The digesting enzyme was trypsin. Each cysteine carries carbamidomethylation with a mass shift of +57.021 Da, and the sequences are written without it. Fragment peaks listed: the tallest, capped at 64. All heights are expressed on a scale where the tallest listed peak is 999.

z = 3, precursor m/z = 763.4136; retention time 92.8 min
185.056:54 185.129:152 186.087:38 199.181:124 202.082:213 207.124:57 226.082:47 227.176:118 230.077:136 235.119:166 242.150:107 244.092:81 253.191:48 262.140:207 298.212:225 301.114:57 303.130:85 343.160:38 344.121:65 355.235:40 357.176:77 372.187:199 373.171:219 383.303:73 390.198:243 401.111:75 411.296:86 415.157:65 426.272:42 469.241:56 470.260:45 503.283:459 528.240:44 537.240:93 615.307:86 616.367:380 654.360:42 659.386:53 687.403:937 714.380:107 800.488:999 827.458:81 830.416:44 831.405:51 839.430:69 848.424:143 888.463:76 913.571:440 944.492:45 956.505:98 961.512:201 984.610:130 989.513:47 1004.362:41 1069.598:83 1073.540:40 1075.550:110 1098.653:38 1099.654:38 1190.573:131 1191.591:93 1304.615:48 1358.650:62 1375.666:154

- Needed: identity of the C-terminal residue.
  Lysine (K).

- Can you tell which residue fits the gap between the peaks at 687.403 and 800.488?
  The gap equals 113.085 and corresponds to leucine or isoleucine (L/I), which has a residue mass of 113.084.

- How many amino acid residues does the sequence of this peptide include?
  Length: 21 residues.

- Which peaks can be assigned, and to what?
  262.14 (y(2)); 390.20 (y(3)); 503.28 (y(4)); 616.37 (y(5)); 687.40 (y(6)); 800.49 (y(7)); 913.57 (y(8)); 984.61 (y(9)); 1098.65 (y(10)); 202.08 (b(2)); 303.13 (b(3)); 537.24 (b(5)); 848.42 (b(8)); 961.51 (b(9)); 1075.55 (b(10)); 1190.57 (b(11)); 1304.62 (b(12)); 1375.67 (b(13)); 372.19 (y(3)-18); 373.17 (y(3)-17); 185.06 (b(2)-17); 830.42 (b(8)-18); 831.41 (b(8)-17); 944.49 (b(9)-17); 185.13 (int. AL); 186.09 (int. NA); 199.18 (int. LL-28); 207.12 (int. PH-28); 227.18 (int. LL); 230.08 (int. ND); 235.12 (int. PH); 242.15 (int. LQ); 244.09 (int. QD); 298.21 (int. ALL); 301.11 (int. DNA); 343.16 (int. LND); 344.12 (int. NDN); 355.24 (int. LLQ); 357.18 (int. LQD); 411.30 (int. LLAL); 415.16 (int. NDNA); 426.27 (int. ALLQ); 470.26 (int. LLQD); 659.39 (int. PHPTLL); 1099.65 (y(10) M+1); 1191.59 (b(11) M+1)

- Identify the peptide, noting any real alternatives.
  1) SNTPHPTLLNDNALLALLQDK [high]

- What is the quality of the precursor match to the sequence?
  The error is +0.8 ppm relative to the theoretical m/z of 763.4130.

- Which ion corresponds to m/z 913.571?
  The peak at m/z 913.571 is the ion y(8), which here means the last 8 residues (LLALLQDK), charge 1+.

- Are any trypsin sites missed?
  No, none.

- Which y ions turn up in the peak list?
  y2, y3, y4, y5, y6, y7, y8, y9 and y10.